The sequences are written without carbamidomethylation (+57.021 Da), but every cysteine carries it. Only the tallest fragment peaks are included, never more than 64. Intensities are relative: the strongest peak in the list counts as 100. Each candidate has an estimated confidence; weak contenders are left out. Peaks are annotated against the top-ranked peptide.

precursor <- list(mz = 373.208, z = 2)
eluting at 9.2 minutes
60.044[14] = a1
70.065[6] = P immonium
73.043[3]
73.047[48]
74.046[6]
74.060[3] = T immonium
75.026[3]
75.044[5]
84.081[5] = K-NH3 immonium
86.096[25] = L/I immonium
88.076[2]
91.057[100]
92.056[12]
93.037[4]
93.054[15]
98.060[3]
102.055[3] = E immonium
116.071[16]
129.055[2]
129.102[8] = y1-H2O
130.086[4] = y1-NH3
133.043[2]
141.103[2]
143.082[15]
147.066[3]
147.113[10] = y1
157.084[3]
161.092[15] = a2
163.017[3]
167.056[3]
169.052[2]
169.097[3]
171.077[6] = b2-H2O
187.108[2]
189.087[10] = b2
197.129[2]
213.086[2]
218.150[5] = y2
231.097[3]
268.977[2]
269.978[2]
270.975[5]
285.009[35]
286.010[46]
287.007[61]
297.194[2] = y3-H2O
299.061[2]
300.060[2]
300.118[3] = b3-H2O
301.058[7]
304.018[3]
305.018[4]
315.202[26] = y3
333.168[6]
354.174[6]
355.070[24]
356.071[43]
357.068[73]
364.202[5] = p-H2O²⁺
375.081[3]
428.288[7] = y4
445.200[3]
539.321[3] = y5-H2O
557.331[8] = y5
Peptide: STELPAK (confidence 99%)
Modified residues: none
Formula: C32H56N8O12
Backbone bonds with an ion: 5 of 6
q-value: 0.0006
Residues the ladder does not order: S1-T2

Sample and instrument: Sample details: organism: Arabidopsis thaliana; strain: Columbia; material: native 2D gel piece of submerged culture medium; genotype: wild type; medium: B5 liquid medium with 1% sucrose; extract: in-gel Lys-C/trypsin digest. Proteins were cut into peptides with trypsin. Spectra were recorded on Q Exactive using HCD fragmentation.